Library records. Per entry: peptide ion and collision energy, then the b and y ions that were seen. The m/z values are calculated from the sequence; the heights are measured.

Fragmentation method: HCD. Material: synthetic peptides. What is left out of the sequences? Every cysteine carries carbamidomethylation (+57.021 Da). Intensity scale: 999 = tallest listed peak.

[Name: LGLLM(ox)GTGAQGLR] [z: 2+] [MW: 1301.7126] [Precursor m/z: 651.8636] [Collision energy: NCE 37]
        Mass     Relative   assignment
    171.1128          130           b2
    175.1190          130           y1
    284.1969          430           b3
    288.2030           20           y2
    345.2245           90           y3
    397.2809           20           b4
    453.7267           40       y9(2+)
    473.2831           70           y4
    510.2688           30      y10(2+)
    544.3202           70           y5
    601.3416          300           y6
    702.3893          170           y7
    759.4108          999           y8
    906.4462          330           y9
   1019.5302           70          y10
   1189.6357           10          y12

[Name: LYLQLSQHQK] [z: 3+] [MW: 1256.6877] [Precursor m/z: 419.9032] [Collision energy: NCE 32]
        Mass     Relative   assignment
    147.1128          140           y1
    275.1714          200           y2
    277.1547          549           b2
    314.1641           90       y5(2+)
    370.7061           70       y6(2+)
    390.2387           40           b3
    412.2303          509           y3
    434.7354          130       y7(2+)
    491.2774          280       y8(2+)
    518.2973           40           b4
    540.2889          110           y4
    572.8091           90       y9(2+)
    627.3209          789           y5
    740.4050          999           y6
    868.4636          250           y7
    981.5476           40           y8

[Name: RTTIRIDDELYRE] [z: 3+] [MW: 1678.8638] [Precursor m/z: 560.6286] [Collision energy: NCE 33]
        Mass     Relative   assignment
    148.0604          170           y1
    258.1561           20           b2
    304.1616           60           y2
    314.6981          190       b5(2+)
    359.2037          110           b3
    371.2401           30       b6(2+)
    428.7536          999       b7(2+)
    467.2249          160           y3
    472.2878          130           b4
    486.2671          879       b8(2+)
    550.7884          450       b9(2+)
    580.3090          320           y4
    607.3304          400      b10(2+)
    661.3409           40      y10(2+)
    688.8621          210      b11(2+)
    709.3515          400           y5
    711.8648          110      y11(2+)
    762.3887          210      y12(2+)
    766.9126           50      b12(2+)
    824.3785          410           y6
    939.4054          120           y7
   1052.4895           60           y8

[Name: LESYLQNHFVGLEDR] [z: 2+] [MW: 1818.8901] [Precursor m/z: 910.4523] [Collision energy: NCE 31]
        Mass     Relative   assignment
    175.1190          639           y1
    243.1339          519           b2
    290.1459          509           y2
    330.1660          460           b3
    419.1885          190           y3
    486.7485           70       y8(2+)
    493.2293          160           b4
    532.2725           90           y4
    543.7700           60       y9(2+)
    589.2940          999           y5
    606.3134           70           b5
    607.7993           60      y10(2+)
    664.3413          300      y11(2+)
    688.3624          739           y6
    734.3719           40           b6
    745.8730          180      y12(2+)
    789.3890          470      y13(2+)
    835.4308          909           y7
    848.4149           50           b7
    853.9103          110      y14(2+)
    972.4897          769           y8
    985.4738          180           b8
   1086.5327          829           y9
   1132.5422          120           b9
   1214.5913          739          y10
   1231.6106          110          b10
   1288.6321           40          b11
   1327.6753          340          y11
   1490.7386          100          y12
   1577.7706          130          y13
   1645.7856           40          b14

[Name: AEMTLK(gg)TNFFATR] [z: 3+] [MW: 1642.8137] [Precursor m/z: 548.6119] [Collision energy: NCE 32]
        Mass     Relative   assignment
    175.1190          210           y1
    201.0870          799           b2
    276.1666          140           y2
    321.1739           40       y5(2+)
    332.1275           90           b3
    347.2037          629           y3
    433.1751           60           b4
    494.2722          999           y4
    549.7881          230       y8(2+)
    606.3302          130       y9(2+)
    641.3406          589           y5
    656.8541          140      y10(2+)
    722.3743           70      y11(2+)
    755.3835          500           y6
    788.3971           40           b6
    856.4312          989           y7
   1098.5691          320           y8
   1150.5562           40           b9
   1211.6531           90           y9

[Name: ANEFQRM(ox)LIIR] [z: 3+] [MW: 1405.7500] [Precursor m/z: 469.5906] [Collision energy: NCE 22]
        Mass     Relative   assignment
    175.1190           40           y1
    186.0873          210           b2
    288.2030           80           y2
    315.1299           80           b3
    401.2871          120           y3
    409.2575          190       y6(2+)
    447.2003           20       b7(2+)
    462.1983           10           b4
    473.2867          400       y7(2+)
    503.7424           20       b8(2+)
    514.3712           50           y4
    546.8210          509       y8(2+)
    611.3423          999       y9(2+)
    616.8264           20      b10(2+)
    661.4066           30           y5
    668.3637          280      y10(2+)

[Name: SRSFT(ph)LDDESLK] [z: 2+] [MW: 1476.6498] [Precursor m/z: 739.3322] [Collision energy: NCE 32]
        Mass     Relative   assignment
    147.1128          999           y1
    260.1969          509           y2
    347.2289          599           y3
    476.2715          809           y4
    591.2985          599           y5
    706.3254          250           y6
    819.4094           90           y7

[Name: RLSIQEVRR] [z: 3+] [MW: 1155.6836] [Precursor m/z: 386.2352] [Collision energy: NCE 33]
        Mass     Relative   assignment
    175.1190          519           y1
    215.6479          999       y3(2+)
    270.1924          120           b2
    357.2245          639           b3
    400.7405           40       y6(2+)
    430.2885           80           y3
    444.2565          360       y7(2+)
    470.3085          400           b4
    491.7932          120       b8(2+)
    500.7986          759       y8(2+)
    559.3311           80           y4
    598.3671          120           b5
    727.4097          240           b6
    826.4781           40           b7